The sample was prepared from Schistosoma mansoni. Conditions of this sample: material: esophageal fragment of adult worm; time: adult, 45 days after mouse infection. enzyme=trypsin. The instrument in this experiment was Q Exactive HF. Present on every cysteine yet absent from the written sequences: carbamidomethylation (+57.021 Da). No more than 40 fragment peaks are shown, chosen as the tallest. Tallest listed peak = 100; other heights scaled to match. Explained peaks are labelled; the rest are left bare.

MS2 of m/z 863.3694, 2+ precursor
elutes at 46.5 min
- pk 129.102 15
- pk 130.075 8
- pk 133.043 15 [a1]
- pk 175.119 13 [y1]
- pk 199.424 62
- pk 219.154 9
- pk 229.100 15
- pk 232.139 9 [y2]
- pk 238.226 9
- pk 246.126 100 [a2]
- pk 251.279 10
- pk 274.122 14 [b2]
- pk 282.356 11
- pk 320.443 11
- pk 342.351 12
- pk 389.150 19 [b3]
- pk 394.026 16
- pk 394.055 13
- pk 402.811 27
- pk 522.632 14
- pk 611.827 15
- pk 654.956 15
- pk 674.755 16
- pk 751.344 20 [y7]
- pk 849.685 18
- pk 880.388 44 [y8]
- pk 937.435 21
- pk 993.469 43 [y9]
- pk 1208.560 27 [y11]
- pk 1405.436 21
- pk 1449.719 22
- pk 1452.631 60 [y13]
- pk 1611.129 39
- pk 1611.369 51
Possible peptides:
#1 CIDESQLESETAMGR	very strong
Formula: C67H112N20O29S2
Calculated mass: 1724.7345 Da
Bond coverage: 8 of 14
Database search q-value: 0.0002
Protein's organism: Schistosoma mansoni
Residues whose order the peaks leave open: C1-I2, S5-Q6, S9-M13